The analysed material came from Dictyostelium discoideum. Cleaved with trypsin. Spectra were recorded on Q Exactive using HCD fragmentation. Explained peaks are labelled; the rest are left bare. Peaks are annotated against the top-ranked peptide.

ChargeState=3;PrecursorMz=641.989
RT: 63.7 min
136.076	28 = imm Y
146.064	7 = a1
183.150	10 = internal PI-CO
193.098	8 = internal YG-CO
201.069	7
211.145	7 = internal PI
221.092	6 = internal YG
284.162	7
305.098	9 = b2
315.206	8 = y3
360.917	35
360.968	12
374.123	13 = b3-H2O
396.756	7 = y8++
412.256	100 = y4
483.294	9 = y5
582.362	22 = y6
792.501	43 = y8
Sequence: [+42.0106]-MMSYGYQQTPIVAPPAK
Assignment confidence: fairly confident
Other candidates: nothing close
Mods: acetylation on the N-terminus; Elemental formula: C87H134N20O25S2; Monoisotopic mass: 1922.9270 Da; Share of listed intensity explained: 82%; Backbone bonds with an ion: 6 of 16; Source protein: Penta-EF hand domain-containing protein 1 (pefA, Q95YL5); Position in protein: 1-17; Species: Dictyostelium discoideum; Order taken from the database: M1-M2, S3-T9, P10-I11, P15-K17